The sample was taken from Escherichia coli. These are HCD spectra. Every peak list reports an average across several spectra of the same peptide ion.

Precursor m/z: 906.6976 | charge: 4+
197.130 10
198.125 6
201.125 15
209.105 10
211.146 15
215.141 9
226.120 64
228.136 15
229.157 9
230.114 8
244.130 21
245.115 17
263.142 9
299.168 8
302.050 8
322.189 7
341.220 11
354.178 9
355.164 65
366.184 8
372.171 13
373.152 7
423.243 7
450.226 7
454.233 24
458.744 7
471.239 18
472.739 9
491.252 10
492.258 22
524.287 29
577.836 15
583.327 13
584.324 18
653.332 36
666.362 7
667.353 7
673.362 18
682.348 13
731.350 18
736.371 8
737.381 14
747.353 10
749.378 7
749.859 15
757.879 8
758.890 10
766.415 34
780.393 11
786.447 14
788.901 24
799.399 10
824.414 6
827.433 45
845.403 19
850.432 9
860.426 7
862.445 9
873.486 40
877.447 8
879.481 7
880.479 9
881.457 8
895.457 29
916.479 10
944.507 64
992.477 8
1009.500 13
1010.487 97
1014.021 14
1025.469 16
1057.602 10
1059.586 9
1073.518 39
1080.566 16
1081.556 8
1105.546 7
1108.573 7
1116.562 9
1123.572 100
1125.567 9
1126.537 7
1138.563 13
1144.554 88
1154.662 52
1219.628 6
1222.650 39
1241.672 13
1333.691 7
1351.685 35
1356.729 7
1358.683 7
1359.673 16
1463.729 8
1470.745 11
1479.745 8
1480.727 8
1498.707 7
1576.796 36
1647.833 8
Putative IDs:
* AHYVLM(ox)NVEAPQEVIDELETTFRFNDAVIR(cit)S (prob. 50%)
* AHYVLM(ox)NVEAPQEVIDELETTFRFN(deam)DAVIRS (prob. 40%)
Protein match: Small ribosomal subunit protein bS6 (rpsF, P02358)
Protein's organism: Escherichia coli
Ion assignments for the first candidate: 209.105 (b2) | 263.142 (y2) | 355.164 (int PQE) | 366.184 (b6++) | 372.171 (b3) | 454.233 (int PQEV) | 471.239 (b4) | 472.739 (b8++) | 584.324 (b5) | 667.353 (b6-CH4SO) | 682.348 (int PQEVID) | 731.350 (b6) | 749.859 (b13++) | 799.399 (b14++) | 827.433 (y21+++) | 845.403 (b7) | 880.479 (b8-CH4SO) | 1014.021 (y17++) | 1073.518 (b9) | 1080.566 (b10-CH4SO) | 1081.556 (b10-CH4SO 13C) | 1116.562 (a10) | 1126.537 (b10-H2O) | 1144.554 (b10) | 1351.685 (b23++) | 1480.727 (b13-H2O) | 1498.707 (b13)